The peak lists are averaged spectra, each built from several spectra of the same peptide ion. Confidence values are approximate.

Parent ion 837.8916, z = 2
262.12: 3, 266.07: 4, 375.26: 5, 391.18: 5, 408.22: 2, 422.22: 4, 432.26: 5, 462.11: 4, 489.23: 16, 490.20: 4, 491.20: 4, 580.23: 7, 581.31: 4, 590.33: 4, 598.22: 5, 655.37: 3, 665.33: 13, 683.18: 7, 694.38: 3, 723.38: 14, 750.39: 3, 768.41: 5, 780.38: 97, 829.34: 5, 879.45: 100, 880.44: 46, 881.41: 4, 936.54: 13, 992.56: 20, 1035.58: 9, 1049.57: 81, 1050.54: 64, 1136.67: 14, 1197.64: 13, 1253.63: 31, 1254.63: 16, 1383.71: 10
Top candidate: EYEGFGIVGAYGAADR [99%]
Modified residues: none
Chemical formula: C75H107N19O25
Calculated monoisotopic mass: 1673.7686 Da
Backbone bonds with an ion: 8 of 15
Source protein: Outer membrane porin F (ompF, P02931)
Protein positions: 203-218
Taxon: Escherichia coli
Stretches of unproven order: E1-E3, G4-F5, A10-Y11, A13-R16
Fragment ions:
391.18 → y8^2
422.22 → b3
432.26 → y4
489.23 → y5
490.20 → y5 13C
598.22 → a5
655.37 → a6
665.33 → b6-H2O
723.38 → y7
768.41 → a7
780.38 → y8
879.45 → y9
880.44 → y9 13C
992.56 → y10
1049.57 → y11
1050.54 → y11 13C
1253.63 → y13
1254.63 → y13 13C

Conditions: The sample under study is from Escherichia coli. Tandem mass spectra were obtained by HCD. Expect fragment mass errors of up to 0.5 m/z.